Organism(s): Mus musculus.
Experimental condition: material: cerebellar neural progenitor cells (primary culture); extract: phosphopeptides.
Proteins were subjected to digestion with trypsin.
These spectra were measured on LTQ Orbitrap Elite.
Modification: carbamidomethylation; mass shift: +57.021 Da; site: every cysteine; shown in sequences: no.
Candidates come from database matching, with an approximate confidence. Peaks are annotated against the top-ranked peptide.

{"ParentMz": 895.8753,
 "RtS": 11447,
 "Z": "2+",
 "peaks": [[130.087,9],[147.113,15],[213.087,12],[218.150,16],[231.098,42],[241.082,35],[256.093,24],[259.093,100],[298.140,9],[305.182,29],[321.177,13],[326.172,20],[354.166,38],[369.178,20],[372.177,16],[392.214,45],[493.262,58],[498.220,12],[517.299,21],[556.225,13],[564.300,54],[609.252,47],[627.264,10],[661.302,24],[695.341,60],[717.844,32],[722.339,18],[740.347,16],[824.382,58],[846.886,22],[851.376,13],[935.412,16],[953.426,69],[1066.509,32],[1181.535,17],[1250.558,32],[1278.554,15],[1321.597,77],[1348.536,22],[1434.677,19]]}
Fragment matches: y1 +K at 147.113; y2 +A at 218.150; y3 +S at 305.182; y4 +S at 392.214; y5 +T at 493.262; y6 +A at 564.300; y7 +M at 695.341; y8 +E at 824.382; y9 +E at 953.426; y10 +L at 1066.509; y11 +D at 1181.535; y12 +S[Phospho] at 1348.536; b2 +EE at 259.093; b3 +L at 372.177; y1-NH3 at 130.087; y9-H2O at 935.412; y12-H3PO4 at 1250.558; y13-H3PO4 at 1321.597; y13-H3PO4++ at 661.302; y14-H3PO4 at 1434.677; y14-H3PO4++ at 717.844; b2-H2O at 241.082; b3-H2O at 354.166; b6-H3PO4 at 627.264; b7-H3PO4 at 740.347; a2 at 231.098; precursor-H3PO4++ at 846.886
Possible identities:
* EELAS[Phospho]DLEEMATSSAK (prob. 0.99)
PTMs: phosphorylation on S5 | Formula: C69H116N17O34PS | Precursor mass error: +1.8 ppm | Intensity explained: 80% | Bond coverage: 14 of 15 | Protein: Nucleolar protein 56 (Nop56, Q9D6Z1) | Order taken from the database: none